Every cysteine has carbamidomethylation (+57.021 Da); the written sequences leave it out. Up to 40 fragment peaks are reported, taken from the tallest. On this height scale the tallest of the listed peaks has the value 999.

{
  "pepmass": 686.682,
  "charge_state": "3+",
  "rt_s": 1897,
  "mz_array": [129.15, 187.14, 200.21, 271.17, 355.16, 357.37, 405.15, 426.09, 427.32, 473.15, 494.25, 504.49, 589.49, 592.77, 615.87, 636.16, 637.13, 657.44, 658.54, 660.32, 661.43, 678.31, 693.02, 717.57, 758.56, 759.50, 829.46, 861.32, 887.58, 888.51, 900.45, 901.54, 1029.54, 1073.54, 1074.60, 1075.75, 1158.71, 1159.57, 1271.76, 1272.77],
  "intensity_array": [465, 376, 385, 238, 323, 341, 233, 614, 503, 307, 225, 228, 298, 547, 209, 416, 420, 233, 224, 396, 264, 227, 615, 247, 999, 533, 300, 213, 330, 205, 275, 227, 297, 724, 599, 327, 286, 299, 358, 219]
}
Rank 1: EGADAVMLSGETAHGKFPLK
Match probability: 0.90
Modifications: none | Theoretical neutral mass: 2057.0252 Da | Intensity explained: 34% | Cleavages seen: 7 of 19 | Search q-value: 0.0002 | Precursor neutral mass: 2057.024 Da | Order not fixed by the main ion series: E1-G2, A3-V6, G10-K16, P18-K20
Interpreted peaks: 129.15 y1-H2O | 187.14 b2 | 355.16 b4-H2O | 357.37 y3 | 504.49 y4 | 592.77 y11²⁺ | 636.16 y12²⁺ | 693.02 y13²⁺ | 758.56 y14²⁺ | 1271.76 y12 | 1272.77 y12+i

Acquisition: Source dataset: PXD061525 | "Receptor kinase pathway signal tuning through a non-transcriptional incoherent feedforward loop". The origin of the sample is Arabidopsis thaliana. Proteins were subjected to digestion with trypsin. MS used: Orbitrap Fusion. Fragment tolerance: 0.5 m/z.